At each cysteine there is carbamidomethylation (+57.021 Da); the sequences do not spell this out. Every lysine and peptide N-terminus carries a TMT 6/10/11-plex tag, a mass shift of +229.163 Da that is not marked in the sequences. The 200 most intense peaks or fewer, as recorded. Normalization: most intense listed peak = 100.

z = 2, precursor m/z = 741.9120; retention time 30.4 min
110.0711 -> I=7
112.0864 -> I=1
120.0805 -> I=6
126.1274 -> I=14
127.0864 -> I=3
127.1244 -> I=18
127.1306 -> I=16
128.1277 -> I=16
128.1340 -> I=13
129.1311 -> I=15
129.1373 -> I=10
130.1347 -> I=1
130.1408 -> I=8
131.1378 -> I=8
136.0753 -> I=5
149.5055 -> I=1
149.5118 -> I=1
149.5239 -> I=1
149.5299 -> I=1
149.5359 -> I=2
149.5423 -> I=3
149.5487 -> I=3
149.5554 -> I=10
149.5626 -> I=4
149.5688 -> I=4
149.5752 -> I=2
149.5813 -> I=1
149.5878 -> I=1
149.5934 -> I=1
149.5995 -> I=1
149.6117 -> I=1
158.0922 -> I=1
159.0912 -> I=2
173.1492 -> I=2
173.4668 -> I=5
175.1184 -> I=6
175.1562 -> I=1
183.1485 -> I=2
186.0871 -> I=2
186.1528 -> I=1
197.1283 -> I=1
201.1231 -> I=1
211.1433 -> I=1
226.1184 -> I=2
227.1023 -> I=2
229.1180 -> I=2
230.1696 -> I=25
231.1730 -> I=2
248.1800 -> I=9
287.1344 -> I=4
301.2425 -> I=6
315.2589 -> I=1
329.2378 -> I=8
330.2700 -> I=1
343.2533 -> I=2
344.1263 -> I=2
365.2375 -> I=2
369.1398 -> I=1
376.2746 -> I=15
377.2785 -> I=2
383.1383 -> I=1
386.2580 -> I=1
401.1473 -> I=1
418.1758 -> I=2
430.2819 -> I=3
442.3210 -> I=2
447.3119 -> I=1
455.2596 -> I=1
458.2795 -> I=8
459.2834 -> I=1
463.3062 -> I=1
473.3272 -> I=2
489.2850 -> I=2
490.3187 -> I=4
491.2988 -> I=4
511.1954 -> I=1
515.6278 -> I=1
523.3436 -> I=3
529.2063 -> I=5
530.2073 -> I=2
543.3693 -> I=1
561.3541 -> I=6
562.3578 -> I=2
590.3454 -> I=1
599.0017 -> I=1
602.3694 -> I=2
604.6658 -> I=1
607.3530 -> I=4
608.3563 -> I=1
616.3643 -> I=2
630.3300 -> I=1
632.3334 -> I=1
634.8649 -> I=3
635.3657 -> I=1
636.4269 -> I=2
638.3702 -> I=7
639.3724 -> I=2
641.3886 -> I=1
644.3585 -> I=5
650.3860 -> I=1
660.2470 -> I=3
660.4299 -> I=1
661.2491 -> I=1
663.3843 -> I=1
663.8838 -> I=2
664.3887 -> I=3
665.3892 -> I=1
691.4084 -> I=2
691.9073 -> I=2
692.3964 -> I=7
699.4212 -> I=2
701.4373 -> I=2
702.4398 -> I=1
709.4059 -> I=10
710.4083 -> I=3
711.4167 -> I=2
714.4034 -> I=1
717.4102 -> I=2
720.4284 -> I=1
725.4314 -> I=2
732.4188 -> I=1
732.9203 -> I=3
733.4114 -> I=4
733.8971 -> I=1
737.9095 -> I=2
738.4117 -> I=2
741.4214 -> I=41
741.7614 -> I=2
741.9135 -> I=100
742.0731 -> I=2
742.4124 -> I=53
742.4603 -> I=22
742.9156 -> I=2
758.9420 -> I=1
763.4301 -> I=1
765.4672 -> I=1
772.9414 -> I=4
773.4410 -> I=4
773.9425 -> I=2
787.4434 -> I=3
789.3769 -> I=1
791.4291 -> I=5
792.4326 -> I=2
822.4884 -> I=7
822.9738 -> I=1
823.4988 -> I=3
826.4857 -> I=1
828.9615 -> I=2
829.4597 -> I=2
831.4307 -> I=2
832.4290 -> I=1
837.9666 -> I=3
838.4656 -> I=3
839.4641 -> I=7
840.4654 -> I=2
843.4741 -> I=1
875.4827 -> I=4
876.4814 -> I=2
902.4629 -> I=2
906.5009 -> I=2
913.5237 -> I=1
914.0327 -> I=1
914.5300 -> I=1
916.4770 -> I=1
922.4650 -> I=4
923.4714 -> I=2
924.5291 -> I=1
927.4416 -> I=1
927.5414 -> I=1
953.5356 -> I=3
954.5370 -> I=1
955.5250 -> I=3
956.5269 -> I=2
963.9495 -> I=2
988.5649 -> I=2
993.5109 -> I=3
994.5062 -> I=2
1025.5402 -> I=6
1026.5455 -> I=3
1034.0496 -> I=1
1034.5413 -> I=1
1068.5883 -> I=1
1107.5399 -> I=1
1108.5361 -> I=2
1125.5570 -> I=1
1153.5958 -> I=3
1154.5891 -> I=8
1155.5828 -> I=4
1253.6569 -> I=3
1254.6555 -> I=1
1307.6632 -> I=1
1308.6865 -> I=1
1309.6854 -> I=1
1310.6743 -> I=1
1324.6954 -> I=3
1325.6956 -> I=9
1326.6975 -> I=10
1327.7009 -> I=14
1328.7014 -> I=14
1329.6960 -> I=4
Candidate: VEWFMANK - firm, 99%
Chemical formula: C64[13C]8H109N13[15N]2O16S; Monoisotopic mass: 1481.8107 Da; Precursor error: -0.8 ppm; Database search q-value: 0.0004; Species: Chaetomium thermophilum; Order taken from the database: none
Matched peaks:
immonium F	120.0805
reporter ion	126.1274
reporter ion	127.1244
reporter ion	127.1306
reporter ion	128.1277
reporter ion	128.1340
reporter ion	129.1311
reporter ion	129.1373
reporter ion	130.1347
reporter ion	130.1408
reporter ion	131.1378
immonium W	159.0912
tag ion	230.1696
tag ion M+1	231.1730
a1	301.2425
b1	329.2378
y1	376.2746
y1 M+1	377.2785
a2	430.2819
b2	458.2795
b2 M+1	459.2834
y2	490.3187
y3	561.3541
y3 M+1	562.3578
a3	616.3643
b3	644.3585
y4	692.3964
precursor²⁺	741.9135
precursor²⁺ M+1	742.4124
precursor²⁺ M+2	742.9156
a4	763.4301
b4	791.4291
b4 M+1	792.4326
y5	839.4641
y5 M+1	840.4654
b5	922.4650
b5 M+1	923.4714
b6	993.5109
b6 M+1	994.5062
y6	1025.5402
y6 M+1	1026.5455
b7	1107.5399
y7	1154.5891
y7 M+1	1155.5828
Probably mixed in: VGGFIGDLYVGR, charge 2, m/z 741.42; its peaks: y1 175.1184, b2 386.2580, b4 590.3454, y5 607.3530, b7 875.4827, b8 988.5649, y11 1153.5958

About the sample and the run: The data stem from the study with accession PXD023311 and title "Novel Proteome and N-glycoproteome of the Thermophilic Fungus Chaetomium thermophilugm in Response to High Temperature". Organism of origin: Thermochaetoides thermophila. Sample details: strain: CGMCC 3.17990; material: mycelium; medium: CCM medium; time: 3 days growth; temperature: 30, 50 and 55 °C mixed in one TMT set; fraction: 2. Digest: trypsin. The instrument was Q Exactive Plus, and the fragmentation method was HCD.